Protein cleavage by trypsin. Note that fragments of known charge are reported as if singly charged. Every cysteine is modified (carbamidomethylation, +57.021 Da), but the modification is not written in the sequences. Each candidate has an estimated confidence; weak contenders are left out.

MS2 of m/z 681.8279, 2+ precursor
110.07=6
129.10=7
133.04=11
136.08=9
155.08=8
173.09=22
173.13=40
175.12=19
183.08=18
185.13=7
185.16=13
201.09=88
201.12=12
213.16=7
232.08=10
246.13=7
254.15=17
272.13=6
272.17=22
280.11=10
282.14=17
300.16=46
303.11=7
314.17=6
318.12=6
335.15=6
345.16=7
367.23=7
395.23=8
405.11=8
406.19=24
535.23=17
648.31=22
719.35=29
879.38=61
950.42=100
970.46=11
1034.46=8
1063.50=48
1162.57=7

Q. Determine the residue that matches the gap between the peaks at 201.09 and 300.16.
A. gap=99.07; residue=valine (V); residue mass=99.07

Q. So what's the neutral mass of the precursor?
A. Taking the proton mass 1.00728 off the m/z and then multiplying by 2 gives 1361.641 Da.

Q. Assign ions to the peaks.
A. y1+ (175.12) | y2+ (335.15) | y3+ (406.19) | y4+ (535.23) | y5+ (648.31) | y6+ (719.35) | y7+ (879.38) | y8+ (950.42) | y9+ (1063.50) | y10+ (1162.57) | b2+ (201.09) | b3+ (300.16) | y2-NH3+ (318.12) | b2-H2O+ (183.08) | b3-H2O+ (282.14) | b4-H2O+ (395.23) | a2+ (173.09) | int. IA (185.13) | int. VI-CO (185.16) | int. VI (213.16) | int. AC (232.08) | int. ACA (303.11) | int. ALE (314.17) | int. IAC (345.16) | immonium C(cam) (133.04)

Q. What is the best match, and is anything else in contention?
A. EAVIACALEACR
Chance of being right: 99%

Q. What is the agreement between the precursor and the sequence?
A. Theoretical m/z = 681.8289, thus error = -1.4 ppm.

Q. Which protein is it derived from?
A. Kanadaptin (LOC118280266, A0A9R0ESG2, Spodoptera frugiperda), residues 341 to 352 (shared; other genes: 2).

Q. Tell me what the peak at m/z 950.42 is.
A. The annotation at m/z 950.42 is y8+, which stands for the last 8 residues (ACALEACR), charge 1+.